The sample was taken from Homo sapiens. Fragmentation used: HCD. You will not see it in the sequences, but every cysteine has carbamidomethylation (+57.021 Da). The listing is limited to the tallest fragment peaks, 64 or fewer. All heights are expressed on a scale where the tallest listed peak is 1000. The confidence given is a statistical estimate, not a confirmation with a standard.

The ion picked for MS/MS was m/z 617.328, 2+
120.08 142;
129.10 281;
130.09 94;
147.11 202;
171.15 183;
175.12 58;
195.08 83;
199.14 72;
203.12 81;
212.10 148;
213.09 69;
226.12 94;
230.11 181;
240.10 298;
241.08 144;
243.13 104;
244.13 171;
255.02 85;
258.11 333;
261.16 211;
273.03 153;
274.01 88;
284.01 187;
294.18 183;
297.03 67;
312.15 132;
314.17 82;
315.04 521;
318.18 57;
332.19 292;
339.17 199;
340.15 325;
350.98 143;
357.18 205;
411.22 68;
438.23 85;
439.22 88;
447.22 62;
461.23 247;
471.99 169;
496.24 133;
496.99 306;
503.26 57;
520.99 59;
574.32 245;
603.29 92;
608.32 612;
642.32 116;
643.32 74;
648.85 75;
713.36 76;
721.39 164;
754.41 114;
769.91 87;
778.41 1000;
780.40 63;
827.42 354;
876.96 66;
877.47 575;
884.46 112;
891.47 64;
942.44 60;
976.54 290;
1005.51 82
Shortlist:
  QEVVGFLEANK, 0.99
Molecular formula: C55H88N14O18 | Bond coverage: 9 of 10 | Source protein: SH3 domain-binding glutamic acid-rich protein (SH3BGR, P55822) | Protein positions: 84-94 | Species: Homo sapiens | Neutral mass: 1232.641 Da | Order not fixed by the main ion series: Q1-E2
Marked peaks:
120.08 142 (F immonium);
129.10 281 (y1-H2O);
130.09 94 (y1-NH3);
147.11 202 (y1);
171.15 183 (int VV-CO);
175.12 58 (n/a);
195.08 83 (n/a);
199.14 72 (int VV);
203.12 81 (n/a);
212.10 148 (n/a);
213.09 69 (n/a);
226.12 94 (n/a);
230.11 181 (a2);
240.10 298 (b2-H2O);
241.08 144 (b2-NH3);
243.13 104 (int LE);
244.13 171 (y2-NH3);
255.02 85 (n/a);
258.11 333 (b2);
261.16 211 (y2);
273.03 153 (n/a);
274.01 88 (n/a);
284.01 187 (n/a);
294.18 183 (n/a);
297.03 67 (n/a);
312.15 132 (n/a);
314.17 82 (int LEA);
315.04 521 (n/a);
318.18 57 (int GFL);
332.19 292 (y3);
339.17 199 (b3-H2O);
340.15 325 (b3-NH3);
350.98 143 (n/a);
357.18 205 (b3);
411.22 68 (n/a);
438.23 85 (b4-H2O);
439.22 88 (n/a);
447.22 62 (int GFLE);
461.23 247 (y4);
471.99 169 (n/a);
496.24 133 (b5-NH3);
496.99 306 (n/a);
503.26 57 (n/a);
520.99 59 (n/a);
574.32 245 (y5);
603.29 92 (n/a);
608.32 612 (p-H2O²⁺);
642.32 116 (b6-H2O);
643.32 74 (n/a);
648.85 75 (n/a);
713.36 76 (n/a);
721.39 164 (y6);
754.41 114 (n/a);
769.91 87 (n/a);
778.41 1000 (y7);
780.40 63 (n/a);
827.42 354 (n/a);
876.96 66 (n/a);
877.47 575 (y8);
884.46 112 (b8-H2O);
891.47 64 (n/a);
942.44 60 (n/a);
976.54 290 (y9);
1005.51 82 (n/a)